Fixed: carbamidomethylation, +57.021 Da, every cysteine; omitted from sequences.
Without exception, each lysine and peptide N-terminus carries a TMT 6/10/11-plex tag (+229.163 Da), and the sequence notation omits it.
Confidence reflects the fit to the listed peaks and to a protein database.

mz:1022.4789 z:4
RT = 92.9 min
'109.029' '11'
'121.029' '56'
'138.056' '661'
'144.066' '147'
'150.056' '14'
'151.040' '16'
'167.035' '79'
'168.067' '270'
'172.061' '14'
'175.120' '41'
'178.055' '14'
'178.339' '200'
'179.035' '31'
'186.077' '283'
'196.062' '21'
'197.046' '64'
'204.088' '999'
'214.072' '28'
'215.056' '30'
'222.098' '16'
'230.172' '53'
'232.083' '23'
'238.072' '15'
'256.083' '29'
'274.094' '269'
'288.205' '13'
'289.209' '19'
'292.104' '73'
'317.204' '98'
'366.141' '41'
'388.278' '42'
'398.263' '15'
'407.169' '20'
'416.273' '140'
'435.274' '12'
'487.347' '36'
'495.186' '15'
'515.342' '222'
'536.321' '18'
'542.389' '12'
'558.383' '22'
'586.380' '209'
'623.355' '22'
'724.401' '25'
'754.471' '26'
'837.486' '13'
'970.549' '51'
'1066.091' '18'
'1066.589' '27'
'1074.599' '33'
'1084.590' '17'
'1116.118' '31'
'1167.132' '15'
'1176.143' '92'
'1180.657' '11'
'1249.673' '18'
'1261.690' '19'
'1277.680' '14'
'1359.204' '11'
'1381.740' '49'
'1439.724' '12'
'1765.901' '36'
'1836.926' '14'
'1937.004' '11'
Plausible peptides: {"SVVAPATDGGLNLTSTFLR carrying about 1939 Da of N-glycan of unsettled composition": "90%"}
Measured neutral mass: 4085.886 Da
Fragment matches: 204.088 is HexNAc oxonium, 138.056 is HexNAc fragment oxonium, 186.077 is HexNAc-H2O oxonium, 168.067 is HexNAc-2H2O oxonium, 274.094 is NeuAc-H2O oxonium, 515.342 is b3, 586.380 is b4, 144.066 is HexNAc fragment oxonium, 416.273 is b2, 317.204 is b1, 1176.143 is Y1²⁺, 292.104 is NeuAc oxonium, 230.172 is intact tag, 970.549 is b8, 388.278 is a2, 175.120 is y1, 366.141 is HexHexNAc oxonium, 487.347 is a3, 1074.599 is Y0²⁺, 1066.589 is b10-H2O, 754.471 is b6, 724.401 is y6, 558.383 is a4, 623.355 is y5, 289.209 is a1, 536.321 is y4, 1084.590 is b10, 398.263 is b2-H2O, 1277.680 is Y2²⁺, 837.486 is y7, 288.205 is y2, 435.274 is y3

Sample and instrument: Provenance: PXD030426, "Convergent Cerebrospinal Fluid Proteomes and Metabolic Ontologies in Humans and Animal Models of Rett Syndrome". Organisms in this study: Homo sapiens and Rattus norvegicus. The study compares proteomes of wild type and Mecp2 knockout rat cortex, hippocampus and cerebrospinal fluid at postnatal day 25, cerebrospinal fluid of Rett syndrome patients before and after recombinant IGF-1 treatment, and LUHMES neurons carrying Mecp2 knockout or disease-associated point mutations. Tissue and cell samples were TMT-labelled; cerebrospinal fluid was measured label-free. Only two TMT pooled runs are deposited here. Protein digestion was performed with trypsin. The instrument in this experiment was Orbitrap Fusion Lumos; ions were fragmented by HCD.